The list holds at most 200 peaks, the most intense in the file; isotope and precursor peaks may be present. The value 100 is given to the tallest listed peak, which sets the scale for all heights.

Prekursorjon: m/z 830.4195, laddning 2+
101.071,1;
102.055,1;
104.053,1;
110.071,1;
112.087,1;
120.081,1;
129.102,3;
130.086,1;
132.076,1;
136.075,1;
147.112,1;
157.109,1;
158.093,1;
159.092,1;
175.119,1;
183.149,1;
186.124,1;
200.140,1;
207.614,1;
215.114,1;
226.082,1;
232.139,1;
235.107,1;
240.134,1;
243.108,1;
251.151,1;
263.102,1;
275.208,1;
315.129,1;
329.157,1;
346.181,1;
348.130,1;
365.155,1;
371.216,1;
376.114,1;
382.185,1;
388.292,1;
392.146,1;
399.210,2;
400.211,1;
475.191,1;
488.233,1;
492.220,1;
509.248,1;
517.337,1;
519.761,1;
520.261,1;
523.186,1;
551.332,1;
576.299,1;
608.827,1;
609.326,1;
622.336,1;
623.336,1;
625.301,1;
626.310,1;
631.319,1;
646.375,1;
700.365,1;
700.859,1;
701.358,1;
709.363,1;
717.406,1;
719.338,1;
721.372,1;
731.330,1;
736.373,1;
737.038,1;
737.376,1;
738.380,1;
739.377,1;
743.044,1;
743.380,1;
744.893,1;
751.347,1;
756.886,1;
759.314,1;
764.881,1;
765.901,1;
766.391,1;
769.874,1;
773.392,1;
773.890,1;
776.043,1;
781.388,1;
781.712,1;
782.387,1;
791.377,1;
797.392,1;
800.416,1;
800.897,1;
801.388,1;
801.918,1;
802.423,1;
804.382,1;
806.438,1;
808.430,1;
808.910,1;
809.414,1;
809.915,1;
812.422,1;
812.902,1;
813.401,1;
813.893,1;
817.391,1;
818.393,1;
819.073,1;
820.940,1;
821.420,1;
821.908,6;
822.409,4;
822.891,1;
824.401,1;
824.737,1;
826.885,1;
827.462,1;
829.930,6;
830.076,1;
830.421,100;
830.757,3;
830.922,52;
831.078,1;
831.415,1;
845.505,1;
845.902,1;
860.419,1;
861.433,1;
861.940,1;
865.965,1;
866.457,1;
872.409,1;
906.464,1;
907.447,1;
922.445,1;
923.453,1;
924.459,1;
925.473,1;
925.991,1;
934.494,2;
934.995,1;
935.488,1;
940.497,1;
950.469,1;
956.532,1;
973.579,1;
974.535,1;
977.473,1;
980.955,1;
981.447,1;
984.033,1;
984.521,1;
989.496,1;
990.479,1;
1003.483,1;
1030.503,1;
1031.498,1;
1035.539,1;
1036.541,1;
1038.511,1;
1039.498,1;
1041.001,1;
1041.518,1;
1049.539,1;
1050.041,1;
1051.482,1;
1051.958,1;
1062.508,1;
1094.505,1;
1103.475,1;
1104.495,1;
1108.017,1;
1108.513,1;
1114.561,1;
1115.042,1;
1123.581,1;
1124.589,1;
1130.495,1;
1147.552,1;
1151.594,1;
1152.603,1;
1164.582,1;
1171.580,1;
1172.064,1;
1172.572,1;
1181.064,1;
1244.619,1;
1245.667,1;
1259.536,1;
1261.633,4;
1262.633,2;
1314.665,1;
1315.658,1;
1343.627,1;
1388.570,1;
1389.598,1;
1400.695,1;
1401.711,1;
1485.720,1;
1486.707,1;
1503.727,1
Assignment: NQRPELWNIYNGR
Confidence: secure
Could also be: none found
PTMs: none | Formula: C73H110N24O21 | Error: -2.0 ppm | Bonds covered: 12 of 12 | Protein match: Sulfate adenylyltransferase subunit 2 (cysD, B2URN8) | Residues: 163-175 | Observed mass: 1658.824 Da | Order taken from the database: none
Assigned peaks: 101.071 = imm(Q) | 102.055 = imm(E) | 112.087 = imm(R-NH3) | 136.075 = imm(Y) | 157.109 = y1-H2O | 158.093 = y1-NH3 | 159.092 = imm(W) | 175.119 = y1 | 215.114 = a2 | 226.082 = b2-NH3 | 232.139 = y2 | 243.108 = b2 | 329.157 = y3-NH3 | 346.181 = y3 | 371.216 = a3 | 382.185 = b3-NH3 | 399.210 = b3 | 400.211 = b3 isotope | 492.220 = y4-NH3 | 509.248 = y4 | 519.761 = b8(2+) | 520.261 = b8(2+) isotope | 576.299 = b9(2+) | 622.336 = y5 | 623.336 = y5 isotope | 625.301 = b5 | 626.310 = b5 isotope | 631.319 = y10(2+) | 700.365 = y11-H2O(2+) | 700.859 = y11-NH3(2+) | 701.358 = y11-NH3(2+) isotope | 709.363 = y11(2+) | 719.338 = y6-NH3 | 721.372 = b6-NH3 | 736.373 = y6 | 737.376 = y6 isotope | 738.380 = y6 2nd isotope | 739.377 = y6 3rd isotope | 743.380 = b12(2+) | 764.881 = y12-NH3(2+) | 773.392 = y12(2+) | 773.890 = y12(2+) isotope | 821.420 = precursor-H2O(2+) | 821.908 = precursor-NH3(2+) | 822.409 = precursor-NH3(2+) isotope | 830.421 = precursor(2+) | 830.922 = precursor(2+) isotope | 906.464 = b7-H2O | 907.447 = b7-NH3 | 922.445 = y7 | 923.453 = y7 isotope | 924.459 = b7 | 1035.539 = y8 | 1036.541 = y8 isotope | 1038.511 = b8 | 1147.552 = y9-NH3 | 1151.594 = b9 | 1152.603 = b9 isotope | 1164.582 = y9 | 1244.619 = y10-NH3 | 1261.633 = y10 | 1262.633 = y10 isotope | 1314.665 = b10 | 1315.658 = b10 isotope | 1400.695 = y11-NH3 | 1485.720 = b12

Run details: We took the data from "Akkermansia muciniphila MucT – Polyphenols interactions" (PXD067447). Sample organism: Akkermansia muciniphila ATCC BAA-835. Conditions of this sample: strain: MucT (ATCC BAA-835); material: cells; medium: basal medium; treatment: vehicle control; time: 12 h. Digest: trypsin. Acquired on Orbitrap Exploris 480 with HCD.